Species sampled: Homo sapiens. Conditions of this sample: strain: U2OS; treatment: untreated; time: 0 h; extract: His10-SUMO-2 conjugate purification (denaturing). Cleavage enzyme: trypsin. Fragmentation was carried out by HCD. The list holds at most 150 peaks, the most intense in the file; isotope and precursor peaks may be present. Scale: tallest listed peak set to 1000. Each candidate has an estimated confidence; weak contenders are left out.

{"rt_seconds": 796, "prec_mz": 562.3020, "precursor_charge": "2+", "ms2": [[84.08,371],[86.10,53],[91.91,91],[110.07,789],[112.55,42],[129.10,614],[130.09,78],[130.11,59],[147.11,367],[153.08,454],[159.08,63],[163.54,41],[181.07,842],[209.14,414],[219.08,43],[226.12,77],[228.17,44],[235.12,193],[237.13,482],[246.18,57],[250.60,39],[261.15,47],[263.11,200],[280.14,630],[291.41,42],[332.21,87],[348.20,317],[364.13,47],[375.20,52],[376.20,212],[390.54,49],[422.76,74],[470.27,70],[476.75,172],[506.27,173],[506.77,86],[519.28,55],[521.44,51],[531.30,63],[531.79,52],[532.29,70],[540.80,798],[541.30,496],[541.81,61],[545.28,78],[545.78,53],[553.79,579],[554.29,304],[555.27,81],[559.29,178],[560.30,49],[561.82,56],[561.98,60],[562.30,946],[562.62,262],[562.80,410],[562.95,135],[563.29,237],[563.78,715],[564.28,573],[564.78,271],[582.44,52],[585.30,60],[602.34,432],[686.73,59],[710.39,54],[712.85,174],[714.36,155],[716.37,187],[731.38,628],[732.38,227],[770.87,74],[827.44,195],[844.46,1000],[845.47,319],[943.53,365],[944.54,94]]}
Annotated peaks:
84.08 imm. K-NH3
86.10 imm. L/I
110.07 imm. H
129.10 y1-H2O
130.09 y1-NH3
130.11 y1-H2O isotope
147.11 y1
153.08 a1
181.07 b1
261.15 y2
280.14 b2
375.20 y3
470.27 internal LEAR
531.30 y4
553.79 prec-NH3^2+
554.29 prec-NH3^2+ isotope
585.30 y5-NH3
602.34 y5
714.36 y6-NH3
731.38 y6
732.38 y6 isotope
827.44 y7-NH3
844.46 y7
845.47 y7 isotope
943.53 y8
944.54 y8 isotope
Best candidate: [Carbamyl]-HVLEARNNK (99%)
Modified residues: carbamylation on the N-terminus
Molecular formula: C46H78N18O15
Monoisotopic mass: 1122.5894 Da
Precursor error: +0.0 ppm
Explained intensity: 49%
Bond coverage: 8 of 8
Organism: Homo sapiens
Neutral mass: 1122.589 Da